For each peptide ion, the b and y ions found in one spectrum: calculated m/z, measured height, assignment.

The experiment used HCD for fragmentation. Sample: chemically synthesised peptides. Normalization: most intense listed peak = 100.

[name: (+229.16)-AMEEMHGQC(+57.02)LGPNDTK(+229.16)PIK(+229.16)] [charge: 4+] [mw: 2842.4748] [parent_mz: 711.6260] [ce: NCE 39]
ProductMz          Relative intensity ion
690.333            100                b4
586.413            84                 y3
522.863            77                 y5(2+)
821.373            77                 b5
714.435            58                 y9(2+)
376.276            47                 y1
508.231            43                 b7(2+)
479.720            39                 b6(2+)
572.260            39                 b8(2+)
561.290            32                 b3
685.924            32                 y8(2+)
652.275            18                 b9(2+)
770.977            17                 y10(2+)
301.207            16                 b1
432.248            13                 b2
472.339            12                 y4(2+)
850.992            12                 y11(2+)
943.532            10                 y13(2+)
580.376            9                  y6(2+)
958.432            9                  b6
489.360            8                  y2
637.398            6                  y7(2+)
675.043            5                  y14(3+)
737.328            5                  b11(2+)
1015.454           4                  b7
1044.718           4                  y5
708.817            3                  b10(2+)
915.021            3                  y12(2+)
900.389            2                  b14(2+)
1143.512           2                  b8
1427.862           2                  y9
293.710            1                  y3(2+)
457.618            1                  y8(3+)
1012.062           1                  y14(2+)
1159.745           1                  y6
1370.841           1                  y8
$$$$

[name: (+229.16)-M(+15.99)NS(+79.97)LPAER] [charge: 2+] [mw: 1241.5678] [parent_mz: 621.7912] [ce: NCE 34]
ProductMz          Relative intensity ion
472.251            100                y4
175.119            89                 y1
585.336            70                 y5
377.206            12                 b1
304.162            6                  y2
491.249            6                  b2
375.199            4                  y3
1068.463           4                  b7
$$$$

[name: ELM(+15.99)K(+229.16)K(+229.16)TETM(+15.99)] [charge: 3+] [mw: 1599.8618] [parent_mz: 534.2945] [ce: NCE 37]
ProductMz          Relative intensity ion
166.053            100                y1
267.101            61                 y2
552.846            21                 b5(2+)
667.891            21                 b7(2+)
603.370            12                 b6(2+)
606.357            9                  y6(2+)
243.134            7                  b2
679.875            7                  y7(2+)
854.449            6                  y5
390.169            5                  b3
$$$$

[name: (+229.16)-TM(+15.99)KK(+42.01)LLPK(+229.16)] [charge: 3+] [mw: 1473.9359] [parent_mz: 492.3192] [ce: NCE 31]
ProductMz          Relative intensity ion
473.328            100                y2
388.731            27                 b4(2+)
586.413            16                 y3
445.273            15                 b5(2+)
376.276            14                 y1
237.168            6                  y2(2+)
699.497            5                  y4
606.348            4                  b3
501.815            3                  b6(2+)
303.678            1                  b3(2+)
776.454            1                  b4
889.538            1                  b5
$$$$

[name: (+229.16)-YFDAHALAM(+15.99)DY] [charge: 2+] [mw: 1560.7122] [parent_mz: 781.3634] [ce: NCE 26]
ProductMz          Relative intensity ion
467.735            100                b6(2+)
559.795            82                 b8(2+)
690.826            81                 b10(2+)
524.277            62                 b7(2+)
633.313            52                 b9(2+)
432.216            43                 b5(2+)
655.329            42                 b3
863.425            42                 b5
934.462            42                 b6
1047.546           37                 b7
726.366            34                 b4
444.144            22                 y3
1118.583           17                 b8
515.181            16                 y4
907.398            10                 y8
628.265            9                  y5
699.302            8                  y6
393.234            5                  b1
836.361            4                  y7
297.108            3                  y2
540.302            2                  b2
182.081            1                  y1
1169.493           1                  y10
$$$$

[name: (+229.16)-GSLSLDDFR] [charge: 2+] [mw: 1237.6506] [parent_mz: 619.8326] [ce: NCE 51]
ProductMz          Relative intensity ion
322.187            100                y2
175.119            70                 y1
374.224            33                 b2
574.340            22                 b4
487.308            20                 b3
287.192            16                 b1
437.214            6                  y3
802.451            5                  b6
687.424            2                  b5
917.478            2                  b7
752.357            1                  y6
$$$$

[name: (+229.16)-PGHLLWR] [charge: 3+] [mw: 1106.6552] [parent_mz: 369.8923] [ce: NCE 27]
ProductMz          Relative intensity ion
474.282            100                y3
384.244            75                 b2
521.303            75                 b3
261.155            72                 b3(2+)
587.366            57                 y4
361.198            43                 y2
317.697            21                 b4(2+)
175.119            15                 y1
362.716            7                  y5(2+)
294.187            4                  y4(2+)
374.239            4                  b5(2+)
634.387            4                  b4
781.447            2                  y6
747.471            1                  b5
$$$$

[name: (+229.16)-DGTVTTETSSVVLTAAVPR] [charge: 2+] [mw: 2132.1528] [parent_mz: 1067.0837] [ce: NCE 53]
ProductMz          Relative intensity ion
503.266            100                b3
345.197            85                 b1
402.219            62                 b2
175.119            58                 y1
602.335            57                 b4
272.172            48                 y2
703.382            36                 b5
933.473            21                 b7
804.430            17                 b6
371.240            5                  y3
513.314            5                  y5
1121.552           4                  b9
442.277            3                  y4
614.362            3                  y6
1034.520           3                  b8
1208.584           3                  b10
$$$$

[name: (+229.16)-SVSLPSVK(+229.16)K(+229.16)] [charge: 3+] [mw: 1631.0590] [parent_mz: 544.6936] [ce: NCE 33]
ProductMz          Relative intensity ion
508.847            100                y5(2+)
608.905            44                 y7(2+)
616.387            44                 b4
376.276            33                 y1
658.439            33                 y8(2+)
317.202            22                 b1
416.271            22                 b2
503.303            22                 b3
565.389            22                 y6(2+)
628.903            22                 b8(2+)
1016.687           22                 y5
367.270            11                 y2(2+)
416.805            11                 y3(2+)
$$$$

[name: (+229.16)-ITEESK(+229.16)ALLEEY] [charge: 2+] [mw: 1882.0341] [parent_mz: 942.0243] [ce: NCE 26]
ProductMz          Relative intensity ion
851.487            100                b11(2+)
786.966            69                 b10(2+)
722.445            51                 b9(2+)
665.903            34                 b8(2+)
1540.794           21                 y11
343.254            13                 b1
1181.661           11                 y8
609.361            10                 b7(2+)
702.387            9                  b4
1310.704           8                  y9
573.842            6                  b6(2+)
573.345            5                  b3
1439.747           5                  y10
1094.630           4                  y7
1146.677           4                  b6
789.419            3                  b5
1217.714           3                  b7
444.302            2                  b2
$$$$

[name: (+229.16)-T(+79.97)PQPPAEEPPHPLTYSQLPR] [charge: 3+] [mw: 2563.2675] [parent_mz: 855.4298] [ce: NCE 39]
ProductMz          Relative intensity ion
1074.594           100                y9
636.296            55                 b3
411.184            43                 b1
1405.759           22                 y12
703.383            19                 y12(2+)
1308.706           19                 y11
864.457            18                 y7
272.172            16                 y2
175.119            12                 y1
977.541            12                 y8
763.410            11                 y6
1211.653           11                 y10
600.346            9                  y5
964.997            8                  y17(2+)
1159.523           7                  b8
606.330            5                  y10(2+)
385.256            4                  y3
513.314            3                  y4
537.801            3                  y9(2+)
916.471            3                  y16(2+)
733.348            2                  b4
901.438            2                  b6
1534.801           2                  y13
1734.881           2                  y15
508.237            1                  b2
$$$$

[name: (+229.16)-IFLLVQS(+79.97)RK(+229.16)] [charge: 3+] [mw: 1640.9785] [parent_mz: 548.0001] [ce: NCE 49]
ProductMz          Relative intensity ion
490.323            100                b2
603.407            94                 b3
343.254            63                 b1
376.276            41                 y1
716.491            29                 b4
266.692            6                  y2(2+)
532.377            3                  y2
815.559            3                  b5
$$$$

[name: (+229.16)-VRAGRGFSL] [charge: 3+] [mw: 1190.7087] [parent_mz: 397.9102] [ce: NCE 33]
ProductMz          Relative intensity ion
132.102            100                y1
219.134            71                 y2
243.174            53                 b2(2+)
329.239            22                 b1
707.383            22                 y7
487.298            13                 b7(2+)
636.346            11                 y6
385.253            9                  b5(2+)
413.764            9                  b6(2+)
432.246            7                  y8(2+)
530.814            7                  b8(2+)
307.203            4                  b4(2+)
278.692            2                  b3(2+)
$$$$

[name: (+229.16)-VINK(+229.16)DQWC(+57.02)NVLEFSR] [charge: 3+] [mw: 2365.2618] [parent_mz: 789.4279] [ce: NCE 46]
ProductMz          Relative intensity ion
329.239            100                b1
514.829            81                 b5(2+)
175.119            73                 y1
578.858            51                 b6(2+)
409.219            49                 y3
808.935            34                 b9(2+)
442.323            31                 b2
556.366            20                 b3
651.346            20                 y5
1338.626           19                 y10
262.151            17                 y2
538.262            16                 y4
671.898            15                 b7(2+)
864.457            15                 y7
1024.488           15                 y8
751.913            14                 b8(2+)
750.414            13                 y6
457.315            10                 b4(2+)
1210.567           10                 y9
858.469            5                  b10(2+)
1453.653           5                  y11
1028.651           4                  b5
1156.709           3                  b6
$$$$